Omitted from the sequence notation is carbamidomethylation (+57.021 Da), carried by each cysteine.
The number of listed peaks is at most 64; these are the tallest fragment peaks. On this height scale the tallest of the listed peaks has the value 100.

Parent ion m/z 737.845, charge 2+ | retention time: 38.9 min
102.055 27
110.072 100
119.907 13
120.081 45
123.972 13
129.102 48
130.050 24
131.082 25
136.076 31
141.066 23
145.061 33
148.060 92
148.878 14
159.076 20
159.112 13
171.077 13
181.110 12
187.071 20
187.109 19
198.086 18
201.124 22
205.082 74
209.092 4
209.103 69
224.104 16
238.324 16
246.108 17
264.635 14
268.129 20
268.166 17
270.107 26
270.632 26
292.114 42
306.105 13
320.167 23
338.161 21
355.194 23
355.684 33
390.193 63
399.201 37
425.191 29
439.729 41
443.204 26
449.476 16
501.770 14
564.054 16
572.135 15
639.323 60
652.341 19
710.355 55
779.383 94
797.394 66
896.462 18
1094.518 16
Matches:
- HAFSPVASVESASGE 0.99
Chemical formula: C63H95N17O24
Calculated monoisotopic mass: 1473.6736 Da
Matched intensity: 75%
Observed mass: 1473.675 Da
Peptide ends: one end was not made by the enzyme
Peak assignments:
mz,ion
102.055,imm E
110.072,imm H
120.081,imm F
130.050,y1-H2O
131.082,internal AS-CO
141.066,internal AS-H2O
145.061,internal SG
148.060,y1
159.076,internal AS
159.112,internal SV-CO
181.110,a2
187.071,y2-H2O
187.109,internal SV
205.082,y2
209.103,b2
246.108,internal SAS
268.166,internal PVA
292.114,y3
338.161,b3-H2O
355.194,internal SPVA
355.684,b7^2+
390.193,b8-H2O^2+
399.201,b8^2+
425.191,b4-H2O
439.729,b9-H2O^2+
443.204,b4
639.323,b6
710.355,b7
779.383,b8-H2O
797.394,b8
896.462,b9
1094.518,b11-H2O

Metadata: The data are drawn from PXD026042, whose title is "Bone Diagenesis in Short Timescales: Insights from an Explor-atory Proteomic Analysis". The sample analysed here came from Rattus rattus. Exploratory bottom-up proteomics of rat limb bones to see how post-mortem conditions affect bone protein decay over short forensic timescales. Whole carcasses and excised fleshed limbs were exposed on a plastic surface, and defleshed bones were buried in soil. Samples were retrieved at intervals over 28 weeks, with 0-week controls. Recorded for this sample: material: limb bone; extract: acid-insoluble guanidine hydrochloride extract. Proteolysis: trypsin. Instrument for these spectra: Q Exactive HF.